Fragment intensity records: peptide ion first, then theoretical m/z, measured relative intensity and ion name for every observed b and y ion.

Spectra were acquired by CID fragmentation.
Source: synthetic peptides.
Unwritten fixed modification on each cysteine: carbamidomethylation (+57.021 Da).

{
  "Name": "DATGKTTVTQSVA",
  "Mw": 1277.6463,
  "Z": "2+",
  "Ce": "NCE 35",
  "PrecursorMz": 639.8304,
  "data": [[276.155, 5, "y3"], [288.119, 3, "b3"], [404.214, 5, "y4"], [473.235, 10, "b5"], [502.256, 10, "b10++"], [505.262, 54, "y5"], [545.772, 26, "b11++"], [546.798, 15, "y11++"], [574.283, 5, "b6"], [582.317, 3, "y12++"], [595.307, 100, "b12++"], [604.330, 5, "y6"], [675.331, 5, "b7"], [774.399, 77, "b8"], [806.425, 3, "y8"], [875.447, 10, "b9"], [991.542, 5, "y10"], [1003.505, 18, "b10"], [1090.537, 10, "b11"]]
}

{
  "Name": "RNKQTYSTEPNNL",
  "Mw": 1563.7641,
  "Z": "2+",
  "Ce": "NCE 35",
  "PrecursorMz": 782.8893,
  "data": [[396.212, 2, "b6++"], [399.246, 4, "b3"], [439.728, 6, "b7++"], [457.241, 48, "y4"], [527.305, 5, "b4"], [554.773, 5, "b9++"], [586.283, 3, "y5"], [603.299, 2, "b10++"], [628.353, 7, "b5"], [660.321, 14, "b11++"], [687.331, 5, "y6"], [717.342, 45, "b12++"], [774.363, 43, "y7"], [791.416, 8, "b6"], [878.448, 5, "b7"], [937.426, 3, "y8"], [979.496, 9, "b8"], [1038.474, 2, "y9"], [1108.538, 100, "b9"], [1294.627, 1, "y11"], [1319.634, 2, "b11"]]
}

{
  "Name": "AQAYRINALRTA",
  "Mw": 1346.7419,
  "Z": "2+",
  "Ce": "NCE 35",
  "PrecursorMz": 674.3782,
  "data": [[200.103, 3, "b2"], [271.140, 4, "b3"], [347.204, 3, "y3"], [409.219, 1, "b7++"], [444.738, 4, "b8++"], [457.780, 3, "y8++"], [460.288, 5, "y4"], [501.280, 6, "b9++"], [531.325, 14, "y5"], [539.312, 6, "y9++"], [574.830, 8, "y10++"], [579.331, 32, "b10++"], [590.305, 13, "b5"], [629.854, 39, "b11++"], [638.860, 100, "y11++"], [645.368, 23, "y6"], [703.389, 3, "b6"], [758.452, 25, "y7"], [817.432, 9, "b7"], [888.469, 9, "b8"], [914.553, 1, "y8"], [1001.553, 18, "b9"]]
}

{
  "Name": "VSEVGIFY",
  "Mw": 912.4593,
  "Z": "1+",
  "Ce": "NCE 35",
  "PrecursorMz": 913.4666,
  "data": [[316.150, 6, "b3"], [329.150, 5, "y2"], [415.219, 3, "b4"], [472.240, 8, "b5"], [499.255, 4, "y4"], [585.324, 58, "b6"], [598.324, 14, "y5"], [727.366, 4, "y6"], [732.393, 100, "b7"]]
}

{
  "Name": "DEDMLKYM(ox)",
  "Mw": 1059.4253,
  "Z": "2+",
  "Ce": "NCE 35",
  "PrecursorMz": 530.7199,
  "data": [[166.053, 22, "y1"], [245.077, 50, "b2"], [285.651, 5, "y4++"], [329.117, 43, "y2"], [351.172, 2, "y5++"], [360.104, 61, "b3"], [366.665, 6, "b6++"], [408.685, 5, "y6++"], [448.197, 14, "b7++"], [457.212, 99, "y3"], [473.206, 8, "y7++"], [491.144, 46, "b4"], [570.296, 99, "y4"], [604.228, 67, "b5"], [701.336, 40, "y5"], [732.323, 20, "b6"], [816.363, 100, "y6"], [895.387, 28, "b7"]]
}

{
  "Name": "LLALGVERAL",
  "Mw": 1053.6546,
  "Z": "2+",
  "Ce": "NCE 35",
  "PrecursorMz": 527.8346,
  "data": [[203.139, 5, "y2"], [227.175, 31, "b2"], [298.213, 48, "b3"], [359.240, 11, "y3"], [411.297, 35, "b4"], [414.751, 8, "y8++"], [426.769, 17, "b8++"], [462.287, 42, "b9++"], [468.318, 8, "b5"], [471.293, 4, "y9++"], [488.283, 34, "y4"], [567.386, 20, "b6"], [587.351, 18, "y5"], [644.373, 100, "y6"], [696.429, 9, "b7"], [757.457, 32, "y7"], [828.494, 54, "y8"], [852.530, 14, "b8"], [923.567, 12, "b9"], [941.578, 2, "y9"]]
}

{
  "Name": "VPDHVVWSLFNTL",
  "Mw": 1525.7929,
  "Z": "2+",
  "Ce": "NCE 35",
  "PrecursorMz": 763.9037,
  "data": [[233.150, 3, "y2"], [312.155, 1, "b3"], [347.193, 4, "y3"], [449.214, 4, "b4"], [494.261, 7, "y4"], [517.277, 2, "b9++"], [548.283, 14, "b5"], [590.811, 5, "b10++"], [607.345, 6, "y5"], [608.330, 2, "y10++"], [647.351, 50, "b6"], [694.377, 15, "y6"], [698.356, 100, "b12++"], [714.370, 4, "y12++"], [833.430, 38, "b7"], [880.456, 27, "y7"], [920.462, 10, "b8"], [979.525, 6, "y8"], [1033.547, 33, "b9"], [1078.593, 2, "y9"], [1180.615, 36, "b10"], [1294.658, 13, "b11"]]
}

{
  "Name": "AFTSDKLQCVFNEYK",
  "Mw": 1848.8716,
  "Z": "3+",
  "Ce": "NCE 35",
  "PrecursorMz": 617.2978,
  "data": [[219.113, 7, "b2"], [310.176, 9, "y2"], [320.160, 4, "b3"], [446.232, 2, "b8++"], [480.218, 4, "y7++"], [526.247, 2, "b9++"], [544.247, 6, "y8++"], [553.262, 5, "y4"], [575.782, 4, "b10++"], [600.790, 4, "y9++"], [649.316, 1, "b11++"], [664.837, 2, "y10++"], [700.330, 16, "y5"], [722.350, 10, "y11++"], [763.398, 5, "b7"], [765.867, 26, "y12++"], [770.859, 4, "b13++"], [799.398, 6, "y6"], [816.390, 100, "y13++"], [852.390, 2, "b14++"], [891.457, 1, "b8"], [959.429, 6, "y7"]]
}

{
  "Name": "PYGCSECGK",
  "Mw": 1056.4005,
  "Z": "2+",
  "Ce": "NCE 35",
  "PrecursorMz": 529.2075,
  "data": [[204.134, 2, "y2"], [261.123, 12, "b2"], [318.145, 4, "b3"], [364.165, 8, "y3"], [478.175, 4, "b4"], [480.681, 6, "y8++"], [493.208, 23, "y4"], [580.240, 11, "y5"], [694.250, 3, "b6"], [740.270, 9, "y6"], [797.292, 100, "y7"], [854.281, 2, "b7"], [911.302, 1, "b8"], [960.355, 25, "y8"]]
}

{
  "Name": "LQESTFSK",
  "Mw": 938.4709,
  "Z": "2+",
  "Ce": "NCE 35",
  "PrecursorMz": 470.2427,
  "data": [[147.113, 2, "y1"], [234.145, 2, "y2"], [242.150, 30, "b2"], [371.193, 6, "b3"], [381.213, 2, "y3"], [413.701, 9, "y7++"], [458.225, 7, "b4"], [482.261, 2, "y4"], [559.272, 1, "b5"], [569.293, 16, "y5"], [698.336, 100, "y6"], [793.373, 2, "b7"], [826.394, 5, "y7"]]
}

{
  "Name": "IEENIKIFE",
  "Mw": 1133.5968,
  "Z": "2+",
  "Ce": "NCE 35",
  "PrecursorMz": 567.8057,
  "data": [[243.134, 44, "b2"], [295.129, 25, "y2"], [372.177, 8, "b3"], [382.221, 1, "y6++"], [408.213, 7, "y3"], [420.745, 3, "b7++"], [446.742, 3, "y7++"], [486.219, 17, "b4"], [494.279, 14, "b8++"], [511.264, 10, "y8++"], [536.308, 52, "y4"], [599.304, 22, "b5"], [649.392, 15, "y5"], [727.398, 13, "b6"], [763.435, 24, "y6"], [840.483, 37, "b7"], [892.477, 100, "y7"], [987.551, 40, "b8"], [1021.520, 11, "y8"]]
}

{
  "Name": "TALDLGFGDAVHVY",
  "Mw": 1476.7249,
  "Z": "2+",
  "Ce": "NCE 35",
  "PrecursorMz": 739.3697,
  "data": [[286.176, 4, "b3"], [380.685, 2, "y7++"], [401.203, 15, "b4"], [418.208, 24, "y3"], [454.219, 3, "y8++"], [482.730, 1, "y9++"], [514.287, 21, "b5"], [517.277, 11, "y4"], [571.309, 28, "b6"], [588.314, 16, "y5"], [596.785, 8, "y11++"], [599.299, 8, "b12++"], [648.833, 36, "b13++"], [653.327, 58, "y12++"], [688.846, 1, "y13++"], [703.341, 28, "y6"], [718.377, 91, "b7"], [760.362, 54, "y7"], [775.398, 8, "b8"], [890.425, 7, "b9"], [907.431, 42, "y8"], [961.463, 7, "b10"], [964.452, 100, "y9"], [1060.531, 35, "b11"], [1077.536, 21, "y10"], [1192.563, 26, "y11"], [1197.590, 10, "b12"], [1305.647, 2, "y12"]]
}

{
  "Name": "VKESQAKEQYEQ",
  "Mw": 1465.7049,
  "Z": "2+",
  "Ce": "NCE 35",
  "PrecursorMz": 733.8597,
  "data": [[228.171, 3, "b2"], [276.119, 1, "y2"], [357.213, 10, "b3"], [386.222, 2, "b7++"], [439.182, 7, "y3"], [444.245, 3, "b4"], [567.241, 5, "y4"], [572.304, 9, "b5"], [596.304, 9, "b10++"], [620.278, 3, "y10++"], [643.341, 27, "b6"], [660.825, 100, "b11++"], [684.326, 18, "y11++"], [696.284, 5, "y5"], [771.436, 17, "b7"], [824.378, 11, "y6"], [895.416, 11, "y7"], [900.479, 10, "b8"], [1023.474, 2, "y8"], [1028.537, 24, "b9"], [1110.506, 12, "y9"], [1191.600, 15, "b10"], [1239.549, 16, "y10"], [1320.643, 5, "b11"]]
}